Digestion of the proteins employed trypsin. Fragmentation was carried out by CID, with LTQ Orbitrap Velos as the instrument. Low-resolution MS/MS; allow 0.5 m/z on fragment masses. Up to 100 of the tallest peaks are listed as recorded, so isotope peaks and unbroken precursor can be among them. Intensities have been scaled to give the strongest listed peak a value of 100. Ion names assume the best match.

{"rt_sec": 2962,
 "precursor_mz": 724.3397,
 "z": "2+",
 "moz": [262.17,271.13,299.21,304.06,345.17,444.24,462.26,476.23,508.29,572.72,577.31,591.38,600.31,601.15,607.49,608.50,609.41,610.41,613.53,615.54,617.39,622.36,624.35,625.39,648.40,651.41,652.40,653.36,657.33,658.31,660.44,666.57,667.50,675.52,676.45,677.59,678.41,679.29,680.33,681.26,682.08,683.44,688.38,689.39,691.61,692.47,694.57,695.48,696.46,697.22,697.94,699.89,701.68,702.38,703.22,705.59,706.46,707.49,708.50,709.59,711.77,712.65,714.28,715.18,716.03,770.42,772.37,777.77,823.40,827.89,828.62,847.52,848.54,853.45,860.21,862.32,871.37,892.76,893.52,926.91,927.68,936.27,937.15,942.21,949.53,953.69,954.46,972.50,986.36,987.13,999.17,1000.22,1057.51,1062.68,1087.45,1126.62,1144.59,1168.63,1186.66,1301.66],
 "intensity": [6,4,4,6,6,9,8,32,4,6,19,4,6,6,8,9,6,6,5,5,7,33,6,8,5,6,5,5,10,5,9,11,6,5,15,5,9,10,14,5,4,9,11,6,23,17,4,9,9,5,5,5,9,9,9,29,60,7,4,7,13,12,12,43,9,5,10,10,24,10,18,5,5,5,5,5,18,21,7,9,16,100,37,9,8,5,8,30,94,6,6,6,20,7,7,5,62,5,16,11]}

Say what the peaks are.
y8 986.36, y10 1144.59, precursor-H2O++ 715.18, y11++ 622.36, y4 476.23, b9 972.50, y7 823.40, y9 1057.51, y5 577.31, b8 871.37, b11 1186.66, y6 676.45, b12 1301.66, b7 772.37, b5-H2O 444.24, b9-H2O 954.46, b6 625.39, b5 462.26, b10 1087.45, y2 262.17, y10-H2O 1126.62, b8-H2O 853.45, b11-H2O 1168.63, y6 M+1 677.59

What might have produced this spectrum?
GFVSAYM(ox)VTDVDK 99%